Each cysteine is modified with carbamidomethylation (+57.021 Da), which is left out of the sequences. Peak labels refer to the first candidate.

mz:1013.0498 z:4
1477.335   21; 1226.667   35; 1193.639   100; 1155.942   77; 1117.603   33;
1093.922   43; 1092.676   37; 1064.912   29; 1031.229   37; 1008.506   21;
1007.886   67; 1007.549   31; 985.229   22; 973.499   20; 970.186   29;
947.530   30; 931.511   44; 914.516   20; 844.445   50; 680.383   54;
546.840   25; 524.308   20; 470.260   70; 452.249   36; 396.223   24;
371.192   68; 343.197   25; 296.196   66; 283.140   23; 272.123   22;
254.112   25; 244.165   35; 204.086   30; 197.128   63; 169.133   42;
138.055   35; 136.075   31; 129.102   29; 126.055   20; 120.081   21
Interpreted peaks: 931.511 -> y25+++ | 1007.549 -> y27+++ +ID | 1031.229 -> y28+++ +A | 1064.912 -> y29+++ +T | 1093.922 -> y30+++ +S | 1117.603 -> y31+++ +A | 1155.942 -> y32+++ +D | 1193.639 -> y33+++ +I | 1226.667 -> y34+++ +V | 272.123 -> b3 +SSP | 371.192 -> b4 +V | 470.260 -> b5 +V | 254.112 -> b3-H2O | 452.249 -> b5-H2O | 343.197 -> a4 | 169.133 -> internal PV-CO | 197.128 -> internal PV | 296.196 -> internal PVV | 524.308 -> internal PVVID | 120.081 -> immonium F | 1007.886 -> y27+++ 13C
Best match: SSPVVIDASTAIDAPSNLRFLATTPNSLLVSWQPPRAR selected as M+1
Est. probability: 85%
Monoisotopic mass: 4047.1542 Da
Matched intensity: 63%
Bonds covered: 10 of 37
Precursor neutral mass: 4048.170 Da (M+1 peak)
Order taken from the database: S1-P3, I12-D13, A14-R38

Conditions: The biological material was derived from Homo sapiens. Protease: trypsin. Fragmented using HCD.